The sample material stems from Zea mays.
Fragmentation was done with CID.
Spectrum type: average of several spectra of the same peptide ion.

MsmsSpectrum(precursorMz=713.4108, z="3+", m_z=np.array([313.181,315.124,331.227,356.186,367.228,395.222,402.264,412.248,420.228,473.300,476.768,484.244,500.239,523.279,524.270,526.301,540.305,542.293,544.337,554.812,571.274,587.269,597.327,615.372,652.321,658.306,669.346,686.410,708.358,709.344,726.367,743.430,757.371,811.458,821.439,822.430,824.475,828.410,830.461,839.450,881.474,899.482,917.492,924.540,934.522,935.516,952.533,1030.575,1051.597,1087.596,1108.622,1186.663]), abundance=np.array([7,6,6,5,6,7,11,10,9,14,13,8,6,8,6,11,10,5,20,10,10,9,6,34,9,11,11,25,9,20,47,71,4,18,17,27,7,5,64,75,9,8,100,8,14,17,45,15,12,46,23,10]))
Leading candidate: QLAVQEGLLVGISSGAAAAAAIK
Conf.: 99%
Modified residues: none | Molecular formula: C94H164N26O30 | Monoisotopic mass: 2137.2107 Da | Matched intensity: 84% | Bonds covered: 18 of 22 | Residues whose order the peaks leave open: Q1-A3, A21-K23
What each peak is: 917.492 y11 | 839.450 b8 | 743.430 y9 | 830.461 y10 | 726.367 b7 | 1087.596 y13 | 952.533 b9 | 615.372 y7 | 822.430 b8-NH3 | 686.410 y8 | 1108.622 b11 | 544.337 y6 | 709.344 b7-NH3 | 811.458 a8 | 821.439 b8-H2O | 1030.575 y12 | 473.300 y5 | 934.522 b9-H2O | 1051.597 b10 | 669.346 b6 | 402.264 y4 | 1186.663 y14 | 540.305 b5 | 412.248 b4 | 708.358 b7-H2O | 652.321 b6-NH3 | 899.482 y11-H2O | 924.540 a9 | 523.279 b5-NH3 | 313.181 b3 | 395.222 b4-NH3 | 331.227 y3 | 315.124 int QEG